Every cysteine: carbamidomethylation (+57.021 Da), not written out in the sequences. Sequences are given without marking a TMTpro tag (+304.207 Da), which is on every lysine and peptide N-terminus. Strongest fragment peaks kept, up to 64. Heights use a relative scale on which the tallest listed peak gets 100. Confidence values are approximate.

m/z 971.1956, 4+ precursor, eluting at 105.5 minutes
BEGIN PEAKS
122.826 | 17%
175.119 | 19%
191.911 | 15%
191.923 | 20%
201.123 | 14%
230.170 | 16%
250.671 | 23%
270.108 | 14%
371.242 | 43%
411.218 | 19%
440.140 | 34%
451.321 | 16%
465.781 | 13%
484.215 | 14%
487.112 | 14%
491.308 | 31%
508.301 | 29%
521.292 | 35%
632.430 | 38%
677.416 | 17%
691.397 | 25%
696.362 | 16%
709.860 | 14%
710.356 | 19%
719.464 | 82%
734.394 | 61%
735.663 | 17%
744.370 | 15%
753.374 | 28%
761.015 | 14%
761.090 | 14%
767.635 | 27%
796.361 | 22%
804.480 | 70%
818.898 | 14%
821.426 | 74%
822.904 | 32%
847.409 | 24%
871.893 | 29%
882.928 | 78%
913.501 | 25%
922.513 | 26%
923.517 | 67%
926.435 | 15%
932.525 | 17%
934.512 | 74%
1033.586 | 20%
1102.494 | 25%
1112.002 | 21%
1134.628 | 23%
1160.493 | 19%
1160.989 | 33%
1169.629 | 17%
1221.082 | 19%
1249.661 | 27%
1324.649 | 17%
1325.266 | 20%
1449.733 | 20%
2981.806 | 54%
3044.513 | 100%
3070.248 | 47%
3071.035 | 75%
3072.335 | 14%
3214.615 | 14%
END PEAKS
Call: TDIGLPHCGYSMGASS[+79.9663]DADLEADTVLSPEHPVR
Probability: 80%
Alternative assignments: TDIGLPHCGYSMGAS[+79.9663]SDADLEADTVLSPEHPVR, 20%
Same sequence; the site is what is uncertain.
Protein: Teneurin-4 (Tenm4, Q3UHK6) | Position in protein: 98-130 | Organism: Mus musculus | Observed mass: 3880.753 Da
Peak annotations, assuming the first: 175.119 y1, 371.242 y3, 411.218 y7++, 508.301 y4, 521.292 b2, 691.397 b4, 709.860 b10++, 710.356 b10++ isotope, 734.394 y6, 744.370 b11-H2O++, 753.374 b11++, 804.480 b5, 818.898 b12++, 821.426 y7, 847.409 b13++, 882.928 b14++, 926.435 b15++, 934.512 y8, 1033.586 y9, 1134.628 y10, 1160.493 b19++, 1160.989 b19++ isotope, 1249.661 y11, 1449.733 y13

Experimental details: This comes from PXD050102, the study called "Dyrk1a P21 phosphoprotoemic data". Origin (species): Mus musculus. Whole brains snap-frozen, trypsin-digested, fractionated by solid-phase extraction; phosphopeptides enriched by site-specific antibody immunoaffinity (protein A beads); LC-MS/MS on Orbitrap Fusion. Digest: trypsin. MS/MS on Orbitrap Fusion, fragmentation by HCD.